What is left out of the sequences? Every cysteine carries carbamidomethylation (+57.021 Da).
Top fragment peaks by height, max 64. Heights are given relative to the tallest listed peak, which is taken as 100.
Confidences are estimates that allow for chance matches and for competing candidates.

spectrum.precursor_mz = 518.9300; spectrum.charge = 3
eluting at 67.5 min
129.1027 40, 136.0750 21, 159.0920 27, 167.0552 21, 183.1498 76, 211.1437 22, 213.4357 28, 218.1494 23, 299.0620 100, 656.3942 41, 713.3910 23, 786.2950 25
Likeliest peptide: MSHGCVNLPIDLAK
Match probability: 0.60
Close rivals: none in contention
Measured neutral mass: 1553.768 Da
Matched peaks:
| m/z | ion |
|---|---|
| 129.1027 | y1-H2O |
| 218.1494 | y2 |
| 656.3942 | y6 |
| 786.2950 | b7 |

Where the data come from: Source species: Microbacterium sp. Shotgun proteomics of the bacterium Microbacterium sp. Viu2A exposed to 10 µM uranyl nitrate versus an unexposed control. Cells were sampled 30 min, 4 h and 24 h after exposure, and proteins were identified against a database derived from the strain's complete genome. Digest: trypsin. The instrument was Q Exactive HF.